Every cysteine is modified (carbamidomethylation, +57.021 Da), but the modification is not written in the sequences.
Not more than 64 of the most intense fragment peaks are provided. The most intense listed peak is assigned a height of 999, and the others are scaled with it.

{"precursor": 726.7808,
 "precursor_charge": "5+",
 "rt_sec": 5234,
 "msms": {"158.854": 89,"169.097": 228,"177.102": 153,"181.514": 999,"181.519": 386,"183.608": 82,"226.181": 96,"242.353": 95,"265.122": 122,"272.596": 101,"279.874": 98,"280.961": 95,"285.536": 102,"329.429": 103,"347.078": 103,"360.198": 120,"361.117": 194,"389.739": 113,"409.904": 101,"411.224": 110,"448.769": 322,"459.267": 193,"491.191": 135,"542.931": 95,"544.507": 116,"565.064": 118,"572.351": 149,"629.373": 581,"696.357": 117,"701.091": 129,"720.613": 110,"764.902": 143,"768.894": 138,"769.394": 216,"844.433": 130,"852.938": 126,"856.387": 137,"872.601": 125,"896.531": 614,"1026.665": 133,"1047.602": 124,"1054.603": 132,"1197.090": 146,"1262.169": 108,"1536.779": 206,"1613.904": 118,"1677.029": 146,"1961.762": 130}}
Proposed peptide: GFNGDAAELLHGLGALPALEGVCEALSAPAVGLVANR
Estimated probability: 90%
Alternative assignments: none close
Mods: only the fixed ones | Chemical formula: C159H257N45O50S | Mass error: +0.1 ppm | Explained intensity: 42% | Protein's organism: Chlamydomonas reinhardtii | Measured neutral mass: 3628.868 Da | Order taken from the database: G1-D5, A6-L16, P17-A18, L19-L26, S27-A28, P29-V31, A35-R37
Fragment assignments: 360.20 = y3 +ANR, 459.27 = y4 +V, 572.35 = y5 +L, 629.37 = y6 +G, 896.53 = y9 +PAV, 448.77 = y9^2, 1054.60 = y11 +SA, 491.19 = b5, 1536.78 = b16, 768.89 = b16^2, 852.94 = b18^2 +PA, 844.43 = b18-NH3^2, 177.10 = a2, 361.12 = int CEA, 411.22 = int PALE, 769.39 = b16^2 isotope

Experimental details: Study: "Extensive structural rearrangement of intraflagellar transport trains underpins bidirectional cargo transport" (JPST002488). Source species: Chlamydomonas reinhardtii. The study determines the structure of retrograde intraflagellar transport trains in Chlamydomonas cilia using cryo-electron tomography and in situ cross-linking mass spectrometry. Cilia from a temperature-sensitive dynein-2 mutant, shifted to the restrictive temperature to enrich retrograde trains, were cross-linked with DSSO during deciliation. Size-exclusion fractions of the digest were analysed by LC-MS in two independent preparations. Conditions of this sample: strain: CC-4422 (dhc1b-3, mt+); genotype: dhc1b-3 temperature-sensitive dynein-2 heavy chain mutant; material: cilia; treatment: 34 °C for 10 hours, in situ DSSO cross-linking; medium: Tris-acetate-phosphate (TAP); extract: DSSO cross-linked peptides, size exclusion chromatography fraction; fraction: SEC B2. Peptides were produced with trypsin as the protease. Which instrument? Orbitrap Eclipse.